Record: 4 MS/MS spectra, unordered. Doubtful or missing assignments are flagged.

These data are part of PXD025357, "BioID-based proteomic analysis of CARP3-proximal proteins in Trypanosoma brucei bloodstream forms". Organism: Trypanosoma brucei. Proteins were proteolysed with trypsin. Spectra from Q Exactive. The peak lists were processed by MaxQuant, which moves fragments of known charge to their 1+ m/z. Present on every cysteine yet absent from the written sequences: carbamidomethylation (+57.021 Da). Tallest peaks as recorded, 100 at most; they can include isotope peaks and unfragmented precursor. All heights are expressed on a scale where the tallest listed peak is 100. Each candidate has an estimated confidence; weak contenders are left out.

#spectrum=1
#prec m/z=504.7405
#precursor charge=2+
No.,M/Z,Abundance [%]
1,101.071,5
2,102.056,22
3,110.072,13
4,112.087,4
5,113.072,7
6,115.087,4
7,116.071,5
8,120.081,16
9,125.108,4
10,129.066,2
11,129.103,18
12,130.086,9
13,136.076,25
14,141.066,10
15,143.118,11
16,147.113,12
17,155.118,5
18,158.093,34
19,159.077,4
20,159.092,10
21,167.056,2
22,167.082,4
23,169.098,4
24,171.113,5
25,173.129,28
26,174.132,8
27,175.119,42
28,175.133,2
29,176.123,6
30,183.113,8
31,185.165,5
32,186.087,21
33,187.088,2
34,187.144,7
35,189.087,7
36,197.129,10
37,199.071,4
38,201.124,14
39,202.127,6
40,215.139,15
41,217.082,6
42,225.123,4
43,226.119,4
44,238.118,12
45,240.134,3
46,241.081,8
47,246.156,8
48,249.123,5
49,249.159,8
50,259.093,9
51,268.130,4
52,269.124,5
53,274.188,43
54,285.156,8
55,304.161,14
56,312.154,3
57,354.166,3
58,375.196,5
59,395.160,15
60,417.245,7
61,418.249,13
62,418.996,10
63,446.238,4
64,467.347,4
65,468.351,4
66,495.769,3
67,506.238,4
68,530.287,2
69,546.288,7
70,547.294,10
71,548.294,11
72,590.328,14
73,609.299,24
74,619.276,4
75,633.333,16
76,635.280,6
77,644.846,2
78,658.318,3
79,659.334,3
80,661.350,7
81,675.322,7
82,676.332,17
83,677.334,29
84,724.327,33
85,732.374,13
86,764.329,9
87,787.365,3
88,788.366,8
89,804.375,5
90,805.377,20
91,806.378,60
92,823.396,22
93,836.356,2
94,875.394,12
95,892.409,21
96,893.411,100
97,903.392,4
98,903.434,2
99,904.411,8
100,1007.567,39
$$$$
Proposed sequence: NAVDYGDVR
Confidence in the match: 85%
Other possibilities: none of these [15%]
Precursor mass error: -0.8 ppm
Bond coverage: 6 of 8
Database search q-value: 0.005
Protein match: Uncharacterized protein (Tb04.2H8.730, Q583Y3)
Explained peaks:
- immonium R-17, 112.09
- immonium Y, 136.08
- a2, 158.09
- y1, 175.12
- y1 13C, 176.12
- b2, 186.09
- b3-17, 268.13
- y2, 274.19
- b3, 285.16
- y4, 446.24
- y5, 609.30
- y6, 724.33
- y7-18, 805.38
- y7, 823.40

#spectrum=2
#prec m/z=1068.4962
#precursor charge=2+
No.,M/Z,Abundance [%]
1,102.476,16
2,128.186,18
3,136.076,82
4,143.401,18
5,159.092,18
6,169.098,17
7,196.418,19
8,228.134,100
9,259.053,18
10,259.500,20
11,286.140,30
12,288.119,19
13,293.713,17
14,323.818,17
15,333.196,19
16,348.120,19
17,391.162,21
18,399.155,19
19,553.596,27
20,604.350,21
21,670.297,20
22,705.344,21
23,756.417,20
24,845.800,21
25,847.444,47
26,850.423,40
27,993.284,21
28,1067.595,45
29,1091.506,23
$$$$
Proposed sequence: no peptide assigned

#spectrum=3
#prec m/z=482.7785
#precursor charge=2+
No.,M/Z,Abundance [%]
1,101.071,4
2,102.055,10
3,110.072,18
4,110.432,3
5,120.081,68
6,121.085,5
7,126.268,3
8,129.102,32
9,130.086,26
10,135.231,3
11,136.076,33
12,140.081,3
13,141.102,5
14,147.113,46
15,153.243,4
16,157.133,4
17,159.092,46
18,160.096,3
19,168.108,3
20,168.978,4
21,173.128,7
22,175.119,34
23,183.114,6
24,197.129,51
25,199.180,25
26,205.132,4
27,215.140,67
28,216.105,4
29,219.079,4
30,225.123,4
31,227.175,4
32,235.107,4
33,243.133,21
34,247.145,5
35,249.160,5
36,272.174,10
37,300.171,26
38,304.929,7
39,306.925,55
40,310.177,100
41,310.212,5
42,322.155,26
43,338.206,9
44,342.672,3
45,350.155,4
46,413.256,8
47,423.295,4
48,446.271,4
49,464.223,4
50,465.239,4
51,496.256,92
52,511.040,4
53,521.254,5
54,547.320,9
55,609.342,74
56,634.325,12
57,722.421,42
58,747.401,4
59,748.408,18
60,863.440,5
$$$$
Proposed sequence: ELLLWYK
Confidence in the match: 85%
Other possibilities: none of these [15%]
Precursor mass error: -0.5 ppm
Bond coverage: 5 of 6
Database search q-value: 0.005
Protein match: Intraflagellar transport protein 22 (IFT22, Q381A3)
Explained peaks:
- a1, 102.06
- y1-18, 129.10
- y1-17, 130.09
- immonium Y, 136.08
- y1, 147.11
- immonium W, 159.09
- immonium W 13C, 160.10
- internal-LL-28, 199.18
- a2, 215.14
- b2-18, 225.12
- internal-LL, 227.18
- b2, 243.13
- internal-LW-28, 272.17
- internal-LW, 300.17
- y2, 310.18
- b3-18, 338.21
- internal-LLW, 413.26
- y3, 496.26
- y4, 609.34
- y5, 722.42

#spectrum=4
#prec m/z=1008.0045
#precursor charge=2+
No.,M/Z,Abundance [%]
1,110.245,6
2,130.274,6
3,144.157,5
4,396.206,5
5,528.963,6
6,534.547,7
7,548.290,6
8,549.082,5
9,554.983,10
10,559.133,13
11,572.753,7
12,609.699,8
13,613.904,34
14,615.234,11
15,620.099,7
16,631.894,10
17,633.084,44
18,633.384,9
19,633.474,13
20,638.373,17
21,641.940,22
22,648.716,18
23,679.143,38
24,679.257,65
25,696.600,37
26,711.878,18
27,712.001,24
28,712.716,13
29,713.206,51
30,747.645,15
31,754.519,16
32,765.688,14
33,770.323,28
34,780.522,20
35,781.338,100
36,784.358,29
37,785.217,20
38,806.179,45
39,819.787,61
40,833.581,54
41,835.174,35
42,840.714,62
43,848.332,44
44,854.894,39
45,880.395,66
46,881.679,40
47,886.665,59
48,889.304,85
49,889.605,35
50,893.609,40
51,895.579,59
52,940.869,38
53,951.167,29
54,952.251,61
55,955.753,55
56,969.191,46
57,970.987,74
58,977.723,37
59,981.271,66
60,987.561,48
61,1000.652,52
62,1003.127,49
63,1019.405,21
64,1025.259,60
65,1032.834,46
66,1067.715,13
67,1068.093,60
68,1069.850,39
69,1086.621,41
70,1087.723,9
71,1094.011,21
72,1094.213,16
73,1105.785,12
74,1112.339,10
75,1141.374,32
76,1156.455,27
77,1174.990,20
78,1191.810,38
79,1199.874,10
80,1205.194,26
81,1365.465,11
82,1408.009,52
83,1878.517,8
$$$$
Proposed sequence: no peptide assigned